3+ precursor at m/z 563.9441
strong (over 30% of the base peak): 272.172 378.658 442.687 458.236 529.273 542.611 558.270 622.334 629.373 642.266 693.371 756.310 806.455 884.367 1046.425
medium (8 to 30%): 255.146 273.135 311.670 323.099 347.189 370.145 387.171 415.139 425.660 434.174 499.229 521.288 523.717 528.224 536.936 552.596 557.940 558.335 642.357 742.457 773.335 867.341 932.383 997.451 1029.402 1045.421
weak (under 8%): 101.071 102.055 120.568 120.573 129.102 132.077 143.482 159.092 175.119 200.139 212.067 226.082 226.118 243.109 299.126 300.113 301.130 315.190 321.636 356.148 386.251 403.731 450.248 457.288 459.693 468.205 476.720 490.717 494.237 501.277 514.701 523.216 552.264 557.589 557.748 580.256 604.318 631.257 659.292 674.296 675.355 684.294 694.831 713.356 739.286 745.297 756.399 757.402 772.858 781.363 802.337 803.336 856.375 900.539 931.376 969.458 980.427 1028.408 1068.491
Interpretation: C(+39.99)RDLNNQLATAM(+15.99)RK
Probability correct: 75%
Observed mass: 1688.810 Da
Matched peaks: 450.25 = y3; 521.29 = y4; 622.33 = y5; 311.67 = y5(2+); 693.37 = y6; 347.19 = y6(2+); 806.46 = y7; 403.73 = y7(2+); 300.11 = b2; 415.14 = b3; 528.22 = b4; 642.27 = b5; 321.64 = b5(2+); 756.31 = b6; 378.66 = b6(2+); 884.37 = b7; 442.69 = b7(2+); 997.45 = b8; 499.23 = b8(2+); 1068.49 = b9; 129.10 = y1-H2O; 386.25 = y3-CH4SO; 457.29 = y4-CH4SO; 558.34 = y5-CH4SO; 604.32 = y5-H2O; 629.37 = y6-CH4SO; 675.36 = y6-H2O; 315.19 = y6-CH4SO(2+); 742.46 = y7-CH4SO; 739.29 = b6-NH3; 370.15 = b6-NH3(2+); 867.34 = b7-NH3; 434.17 = b7-NH3(2+); 980.43 = b8-NH3; 490.72 = b8-NH3(2+); 856.38 = a7; 969.46 = a8; 542.61 = precursor-CH4SO(3+); 557.94 = precursor-H2O(3+); 558.27 = precursor-NH3(3+); 243.11 = NQ internal; 101.07 = Imm-Q

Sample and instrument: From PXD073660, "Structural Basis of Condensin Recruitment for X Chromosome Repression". The sample was obtained from Caenorhabditis elegans. Sample details: treatment: BS3 cross-linking; dose: 0.5 mM BS3; extract: in-gel trypsin digest of cross-linked bands. Digestion enzyme: trypsin. For these measurements the instrument was Orbitrap Ascend.